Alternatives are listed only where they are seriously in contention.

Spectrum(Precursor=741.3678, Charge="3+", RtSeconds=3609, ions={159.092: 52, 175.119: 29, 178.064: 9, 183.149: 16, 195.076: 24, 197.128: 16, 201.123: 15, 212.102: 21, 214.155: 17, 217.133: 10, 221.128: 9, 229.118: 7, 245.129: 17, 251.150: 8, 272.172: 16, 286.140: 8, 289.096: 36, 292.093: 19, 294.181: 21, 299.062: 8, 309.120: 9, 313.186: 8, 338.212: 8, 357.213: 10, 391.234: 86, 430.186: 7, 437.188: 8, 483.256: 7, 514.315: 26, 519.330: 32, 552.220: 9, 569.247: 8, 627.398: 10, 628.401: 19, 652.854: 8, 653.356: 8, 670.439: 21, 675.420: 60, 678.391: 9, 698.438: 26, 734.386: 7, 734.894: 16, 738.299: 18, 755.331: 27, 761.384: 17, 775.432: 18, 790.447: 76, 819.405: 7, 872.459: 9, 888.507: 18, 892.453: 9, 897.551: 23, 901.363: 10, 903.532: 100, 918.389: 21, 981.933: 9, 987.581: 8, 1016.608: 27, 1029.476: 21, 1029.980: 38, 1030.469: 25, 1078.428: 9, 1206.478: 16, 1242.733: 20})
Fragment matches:
* 294.181 = y2 +FK
* 391.234 = y3 +P
* 519.330 = y4 +K
* 675.420 = y6 +GV
* 338.212 = y6^2
* 790.447 = y7 +D
* 903.532 = y8 +L
* 1016.608 = y9 +I
* 652.854 = y11^2 +C[+57.0215]Q
* 734.386 = y12^2 +Y
* 212.102 = b2 +NP
* 569.247 = b5 +NGW
* 755.331 = b6 +W
* 918.389 = b7 +Y
* 1078.428 = b8 +C[+57.0215]
* 1206.478 = b9 +Q
* 195.076 = b2-NH3
* 309.120 = b3-NH3
* 552.220 = b5-NH3
* 738.299 = b6-NH3
* 901.363 = b7-NH3
* 1029.980 = b17-NH3^2
* 201.123 = LD-CO internal
* 217.133 = PF-CO internal
* 229.118 = LD internal
* 245.129 = PF internal
* 286.140 = LDG internal
* 289.096 = C[+57.0215]Q internal
* 430.186 = GWW internal
* 159.092 = W immonium
* 653.356 = y11^2 isotope
Rank 1: NPNGWWYC[+57.0215]QILDGVKPFK, 99%
Cleavages seen: 12 of 17 | From protein: SH3 and PX domain-containing protein 2A (SH3PXD2A, Q5TCZ1) | Residues: 1104-1121

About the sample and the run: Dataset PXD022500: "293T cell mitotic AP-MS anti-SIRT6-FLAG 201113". The sample derives from Homo sapiens. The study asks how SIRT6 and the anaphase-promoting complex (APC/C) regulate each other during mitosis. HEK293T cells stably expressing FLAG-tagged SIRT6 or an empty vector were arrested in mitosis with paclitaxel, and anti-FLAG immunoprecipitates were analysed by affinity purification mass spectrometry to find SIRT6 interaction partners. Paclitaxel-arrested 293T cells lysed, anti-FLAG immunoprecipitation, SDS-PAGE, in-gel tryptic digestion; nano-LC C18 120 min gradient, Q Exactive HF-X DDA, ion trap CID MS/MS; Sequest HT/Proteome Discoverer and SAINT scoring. Sample details: strain: HEK293T; material: cells; treatment: paclitaxel (mitotic arrest); time: mitosis; medium: DMEM with 10% fetal bovine serum; extract: anti-FLAG immunoprecipitation, in-gel digest. The sample was digested using trypsin. The experiment used HCD for fragmentation.